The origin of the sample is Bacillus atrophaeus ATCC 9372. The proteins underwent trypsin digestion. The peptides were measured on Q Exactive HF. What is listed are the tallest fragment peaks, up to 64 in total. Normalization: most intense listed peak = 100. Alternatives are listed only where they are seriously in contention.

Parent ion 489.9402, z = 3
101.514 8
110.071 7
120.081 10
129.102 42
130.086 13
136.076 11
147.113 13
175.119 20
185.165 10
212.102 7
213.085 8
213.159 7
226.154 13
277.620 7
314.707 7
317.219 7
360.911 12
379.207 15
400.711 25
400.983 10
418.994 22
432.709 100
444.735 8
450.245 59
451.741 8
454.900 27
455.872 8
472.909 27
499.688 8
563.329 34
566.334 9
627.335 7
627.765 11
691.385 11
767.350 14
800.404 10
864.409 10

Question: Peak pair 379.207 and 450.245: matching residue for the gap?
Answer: Gap 71.038: alanine (A), residue mass 71.037.

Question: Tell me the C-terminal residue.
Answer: Arginine, i.e. R.

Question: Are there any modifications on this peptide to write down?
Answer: No, none.

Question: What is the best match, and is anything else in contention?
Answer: KPKPDPNQLAFGR 99%

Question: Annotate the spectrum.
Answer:
175.119	y1
379.207	y3
450.245	y4
563.329	y5
691.385	y6
451.741	y8^2+
226.154	b2
566.334	b5
444.735	b8-17^2+
120.081	immonium F

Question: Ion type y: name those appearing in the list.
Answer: y1, y3, y4, y5, y6 and y8.